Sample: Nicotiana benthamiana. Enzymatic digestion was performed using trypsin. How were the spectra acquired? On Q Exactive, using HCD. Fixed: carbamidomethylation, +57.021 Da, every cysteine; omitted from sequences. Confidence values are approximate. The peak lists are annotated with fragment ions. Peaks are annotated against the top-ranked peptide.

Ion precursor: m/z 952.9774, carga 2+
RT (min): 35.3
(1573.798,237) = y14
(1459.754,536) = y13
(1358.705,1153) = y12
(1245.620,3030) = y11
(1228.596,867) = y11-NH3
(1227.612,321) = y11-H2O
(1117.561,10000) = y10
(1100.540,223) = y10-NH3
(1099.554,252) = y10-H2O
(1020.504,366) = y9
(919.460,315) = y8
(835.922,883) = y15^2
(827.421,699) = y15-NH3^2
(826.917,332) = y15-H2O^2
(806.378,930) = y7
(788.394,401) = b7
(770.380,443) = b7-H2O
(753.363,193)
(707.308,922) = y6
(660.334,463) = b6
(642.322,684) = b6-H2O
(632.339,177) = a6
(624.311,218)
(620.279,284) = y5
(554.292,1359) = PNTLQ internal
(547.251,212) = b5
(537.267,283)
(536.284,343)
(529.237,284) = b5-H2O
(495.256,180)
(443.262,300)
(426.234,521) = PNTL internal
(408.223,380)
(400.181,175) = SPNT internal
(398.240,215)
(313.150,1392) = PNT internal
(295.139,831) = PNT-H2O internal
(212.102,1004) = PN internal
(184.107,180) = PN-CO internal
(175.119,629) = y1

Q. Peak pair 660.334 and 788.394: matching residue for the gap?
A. Subtraction gives 128.060, which matches the residue mass of glutamine (Q) (128.059).

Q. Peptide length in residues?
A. The peptide has 17 residues.

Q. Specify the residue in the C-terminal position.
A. Arginine, written R.

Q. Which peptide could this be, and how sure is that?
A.
#1 FSPNTLQPTIVSGSWDR - 0.99

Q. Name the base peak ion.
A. The signal at m/z 1117.561 corresponds to y10, namely the last 10 residues (PTIVSGSWDR), charge 1+.